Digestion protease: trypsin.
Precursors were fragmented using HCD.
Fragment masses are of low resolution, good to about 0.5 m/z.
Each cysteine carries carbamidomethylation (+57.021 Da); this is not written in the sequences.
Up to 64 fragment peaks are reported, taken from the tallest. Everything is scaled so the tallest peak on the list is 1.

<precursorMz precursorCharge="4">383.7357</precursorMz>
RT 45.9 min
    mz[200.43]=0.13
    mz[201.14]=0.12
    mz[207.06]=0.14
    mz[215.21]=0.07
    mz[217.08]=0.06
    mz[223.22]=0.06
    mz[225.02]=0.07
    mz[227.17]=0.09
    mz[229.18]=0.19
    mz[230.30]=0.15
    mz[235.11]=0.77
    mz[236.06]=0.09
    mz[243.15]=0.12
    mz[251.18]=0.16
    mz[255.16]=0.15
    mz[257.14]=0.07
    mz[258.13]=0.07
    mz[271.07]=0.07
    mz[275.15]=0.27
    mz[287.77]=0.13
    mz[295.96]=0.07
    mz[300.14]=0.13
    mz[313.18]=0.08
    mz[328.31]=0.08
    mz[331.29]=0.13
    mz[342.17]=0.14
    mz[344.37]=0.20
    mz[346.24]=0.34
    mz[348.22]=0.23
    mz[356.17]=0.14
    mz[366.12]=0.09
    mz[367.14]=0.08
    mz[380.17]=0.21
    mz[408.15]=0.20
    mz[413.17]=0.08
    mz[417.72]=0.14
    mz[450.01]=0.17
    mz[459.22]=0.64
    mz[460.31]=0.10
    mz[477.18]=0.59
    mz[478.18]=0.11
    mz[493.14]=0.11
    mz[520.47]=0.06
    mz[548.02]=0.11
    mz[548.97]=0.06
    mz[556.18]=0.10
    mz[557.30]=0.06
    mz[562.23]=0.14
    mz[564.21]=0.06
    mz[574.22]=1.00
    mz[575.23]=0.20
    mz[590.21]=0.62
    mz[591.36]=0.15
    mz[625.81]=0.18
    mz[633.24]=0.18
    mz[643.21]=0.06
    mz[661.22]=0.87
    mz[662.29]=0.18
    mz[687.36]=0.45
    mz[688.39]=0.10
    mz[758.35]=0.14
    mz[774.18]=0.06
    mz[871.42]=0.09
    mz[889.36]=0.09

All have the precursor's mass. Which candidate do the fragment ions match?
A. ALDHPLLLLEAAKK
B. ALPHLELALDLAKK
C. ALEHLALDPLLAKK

Best fit: B

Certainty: near certain, 99%
Explained peaks: 257.14 y2-H2O, 275.15 y2, 287.77 y5^2, 331.29 b6^2, 344.37 y6^2, 346.24 y3, 380.17 y7^2, 459.22 y4, 460.31 y4 iso1, 574.22 y5, 575.23 y5 iso1, 625.81 y11^2, 643.21 b6-H2O, 661.22 b6, 662.29 b6 iso1, 687.36 y6, 688.39 y6 iso1, 758.35 y7, 871.42 y8